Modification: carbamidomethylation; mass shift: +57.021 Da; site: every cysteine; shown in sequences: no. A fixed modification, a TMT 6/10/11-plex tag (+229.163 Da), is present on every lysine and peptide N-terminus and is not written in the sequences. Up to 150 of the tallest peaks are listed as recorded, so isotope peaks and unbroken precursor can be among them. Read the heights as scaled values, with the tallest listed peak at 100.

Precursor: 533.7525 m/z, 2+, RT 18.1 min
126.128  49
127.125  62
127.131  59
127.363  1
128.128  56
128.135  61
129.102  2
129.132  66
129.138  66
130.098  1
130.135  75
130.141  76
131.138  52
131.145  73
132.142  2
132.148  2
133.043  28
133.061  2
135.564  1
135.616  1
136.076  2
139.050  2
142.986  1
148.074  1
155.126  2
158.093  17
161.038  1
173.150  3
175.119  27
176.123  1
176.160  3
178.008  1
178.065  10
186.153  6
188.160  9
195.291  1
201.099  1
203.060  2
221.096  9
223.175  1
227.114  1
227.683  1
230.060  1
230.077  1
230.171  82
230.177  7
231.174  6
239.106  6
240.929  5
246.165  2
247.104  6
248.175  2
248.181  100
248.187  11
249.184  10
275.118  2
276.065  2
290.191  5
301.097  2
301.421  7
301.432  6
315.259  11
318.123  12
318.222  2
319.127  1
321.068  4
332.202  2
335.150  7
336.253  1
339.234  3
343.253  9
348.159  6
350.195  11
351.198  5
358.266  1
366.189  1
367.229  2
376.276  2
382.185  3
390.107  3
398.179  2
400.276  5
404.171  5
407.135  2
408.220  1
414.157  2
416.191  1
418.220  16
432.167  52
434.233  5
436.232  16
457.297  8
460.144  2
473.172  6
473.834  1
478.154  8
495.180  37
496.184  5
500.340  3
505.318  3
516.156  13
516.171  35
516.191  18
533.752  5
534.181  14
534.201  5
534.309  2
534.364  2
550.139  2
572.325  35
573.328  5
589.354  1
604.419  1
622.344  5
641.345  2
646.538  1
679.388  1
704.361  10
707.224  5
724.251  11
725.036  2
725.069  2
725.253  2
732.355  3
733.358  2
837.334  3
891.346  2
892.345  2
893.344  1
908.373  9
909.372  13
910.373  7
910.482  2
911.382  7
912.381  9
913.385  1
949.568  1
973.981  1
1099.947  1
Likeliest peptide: IGGDCCR
Confidence: 99%
Other contenders: none
Chemical formula: C38[13C]4H72N13[15N]O14S2
Precursor error: +0.6 ppm
Share of listed intensity explained: 65%
Bond coverage: 6 of 6
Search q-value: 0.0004
From protein: Diacylglycerol lipase-beta (Daglb, Q91WC9)
Residues: 306-312
Protein's organism: Mus musculus
Measured neutral mass: 1065.490 Da
Order not fixed by the main ion series: none
Labelled peaks: 126.128 reporter ion, 127.125 reporter ion, 127.131 reporter ion, 128.128 reporter ion, 128.135 reporter ion, 129.132 reporter ion, 129.138 reporter ion, 130.135 reporter ion, 130.141 reporter ion, 131.138 reporter ion, 131.145 reporter ion, 132.142 reporter ion isotope, 132.148 reporter ion isotope, 133.043 immonium C(cam), 158.093 y1-NH3+, 175.119 y1+, 176.123 y1+ isotope, 230.077 internal-GGD, 230.171 whole tag, 231.174 whole tag isotope, 315.259 a1+, 318.123 y2-NH3+, 319.127 y2-NH3+ isotope, 335.150 y2+, 343.253 b1+, 390.107 internal-GGDC, 400.276 b2+, 457.297 b3+, 478.154 y3-NH3+, 495.180 y3+, 496.184 y3+ isotope, 533.752 precursor++, 572.325 b4+, 573.328 b4+ isotope, 704.361 a5+, 707.224 y6-NH3+, 724.251 y6+, 725.253 y6+ isotope, 732.355 b5+, 733.358 b5+ isotope

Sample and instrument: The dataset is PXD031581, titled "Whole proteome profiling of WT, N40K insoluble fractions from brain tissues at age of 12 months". Material from Mus musculus was analysed. Digested with trypsin. MS instrument: Q Exactive HF | fragmentation: HCD.